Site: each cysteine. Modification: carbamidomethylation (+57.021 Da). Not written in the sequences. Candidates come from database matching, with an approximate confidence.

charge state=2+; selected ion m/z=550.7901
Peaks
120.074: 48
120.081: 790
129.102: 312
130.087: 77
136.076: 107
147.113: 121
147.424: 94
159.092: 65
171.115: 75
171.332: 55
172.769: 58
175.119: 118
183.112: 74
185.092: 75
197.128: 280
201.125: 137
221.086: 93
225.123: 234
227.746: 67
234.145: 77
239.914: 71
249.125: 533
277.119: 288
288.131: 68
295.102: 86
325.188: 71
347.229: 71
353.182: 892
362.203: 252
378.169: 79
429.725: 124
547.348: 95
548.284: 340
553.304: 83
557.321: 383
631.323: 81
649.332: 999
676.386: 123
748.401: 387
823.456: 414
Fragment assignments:
649.33	y5
353.18	b3
748.40	y6
548.28	y4
129.10	y1-18
197.13	a2
362.20	y3
225.12	b2
201.13	internal-VT
429.73	y7-18(2+)
147.11	y1
553.30	b5
631.32	y5-18
130.09	y1-17
183.11	internal-VT-18
325.19	a3
159.09	imm(W)
Top candidate: (-17.03)-QIQVTWNTK
How sure: 0.50
Alternative assignments: (-17.03)-QLQVTWNTK (confidence 0.50)
Precursor neutral mass: 1099.566 Da

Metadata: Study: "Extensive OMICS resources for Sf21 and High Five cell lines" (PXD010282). The study's record names Spodoptera frugiperda and Trichoplusia ni. Experimental condition: strain: High Five; material: cells; extract: tryptic peptides, high pH reversed-phase prefractionated; method: MaxQuant Andromeda peak list, HCD FTMS. Cleaved with trypsin. Peaks come from MaxQuant's processed lists, in which most multiply charged fragments are given as 1+.